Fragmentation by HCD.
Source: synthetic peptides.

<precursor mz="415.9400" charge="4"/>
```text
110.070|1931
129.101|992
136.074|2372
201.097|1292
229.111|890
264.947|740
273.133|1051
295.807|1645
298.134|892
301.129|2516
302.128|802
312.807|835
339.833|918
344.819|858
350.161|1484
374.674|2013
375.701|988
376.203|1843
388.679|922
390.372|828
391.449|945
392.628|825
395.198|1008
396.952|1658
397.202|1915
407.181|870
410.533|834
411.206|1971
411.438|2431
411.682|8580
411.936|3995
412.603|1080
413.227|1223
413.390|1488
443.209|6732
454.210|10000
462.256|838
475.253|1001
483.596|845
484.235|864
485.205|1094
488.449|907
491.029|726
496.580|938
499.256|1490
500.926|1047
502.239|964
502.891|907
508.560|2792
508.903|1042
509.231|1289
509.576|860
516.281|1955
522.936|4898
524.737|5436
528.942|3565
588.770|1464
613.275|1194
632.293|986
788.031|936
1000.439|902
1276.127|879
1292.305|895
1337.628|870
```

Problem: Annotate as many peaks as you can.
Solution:
- 110.070: imm H
- 136.074: imm Y
- 273.133: a2
- 295.807: y6³⁺
- 298.134: b5-H2O²⁺
- 301.129: b2
- 350.161: y7³⁺
- 374.674: y5²⁺
- 388.679: b6²⁺
- 411.438: prec-H2O⁴⁺
- 411.682: prec-NH3⁴⁺
- 411.936: prec-NH3⁴⁺ 13C
- 443.209: y6²⁺
- 454.210: y10³⁺
- 485.205: b4
- 508.560: y11³⁺
- 524.737: y7²⁺
- 588.770: y8²⁺
- 613.275: b5
- 632.293: y9²⁺

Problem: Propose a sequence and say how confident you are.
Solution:
1) HYPSQYHERQC(+57.02)R - 0.99

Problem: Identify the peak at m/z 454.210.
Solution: For m/z 454.210, the assignment is y10³⁺: the last 10 residues (PSQYHERQCR), charge 3+.